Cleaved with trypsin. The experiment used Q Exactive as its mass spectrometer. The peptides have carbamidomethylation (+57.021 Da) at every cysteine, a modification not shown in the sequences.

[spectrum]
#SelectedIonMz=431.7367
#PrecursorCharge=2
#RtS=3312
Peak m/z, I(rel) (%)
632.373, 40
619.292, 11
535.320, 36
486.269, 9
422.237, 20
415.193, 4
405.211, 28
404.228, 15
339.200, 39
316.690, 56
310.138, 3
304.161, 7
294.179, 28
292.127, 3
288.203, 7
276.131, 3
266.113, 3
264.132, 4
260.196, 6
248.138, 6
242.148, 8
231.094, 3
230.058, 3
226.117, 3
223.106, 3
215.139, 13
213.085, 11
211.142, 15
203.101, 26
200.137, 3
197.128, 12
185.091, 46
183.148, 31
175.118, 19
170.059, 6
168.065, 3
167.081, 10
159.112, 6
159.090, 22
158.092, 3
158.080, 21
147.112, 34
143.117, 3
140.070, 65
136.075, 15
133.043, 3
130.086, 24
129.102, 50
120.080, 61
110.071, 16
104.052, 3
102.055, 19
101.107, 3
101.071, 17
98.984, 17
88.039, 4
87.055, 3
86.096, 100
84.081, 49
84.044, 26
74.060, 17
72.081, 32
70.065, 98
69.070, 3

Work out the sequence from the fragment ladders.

Converting the precursor at m/z 431.7367 (2+) to neutral mass gives 861.459 Da.

y series read C-terminus first; origin at water plus a proton (19.018):
y1 147.112: +128.094 = K
y2 294.179: +147.067 = F
y3 422.237: +128.058 = Q
y4 535.320: +113.083 = L/I
y5 632.373: +97.053 = P
What remains between the final y ion and the whole peptide (MH+)? 230.09 = maybe E + T, or M + V; order not shown

Together the steps give [gap 230.09]PLQFK, with each open stretch written as its mass. L is written for L/I.

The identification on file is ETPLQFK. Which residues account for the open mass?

The gap of 230.09 is ET, calculated 230.090.
Whole peptide: calculated 861.460 Da, measured 861.459.

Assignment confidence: high
Peak assignments: 70.065 is imm P | 74.060 is imm T | 84.044 is imm E-H2O | 84.081 is imm K-NH3 | 86.096 is imm L/I | 101.071 is imm Q | 101.107 is imm K | 102.055 is a1 | 120.080 is imm F | 129.102 is y1-H2O | 130.086 is y1-NH3 | 147.112 is y1 | 183.148 is int. PL-CO | 203.101 is a2 | 211.142 is int. PL | 213.085 is b2-H2O | 231.094 is b2 | 242.148 is int. LQ | 248.138 is int. QF-CO | 276.131 is int. QF | 294.179 is y2 | 310.138 is b3-H2O | 316.690 is y5++ | 339.200 is int. PLQ | 404.228 is y3-H2O | 405.211 is y3-NH3 | 422.237 is y3 | 486.269 is int. PLQF | 535.320 is y4 | 632.373 is y5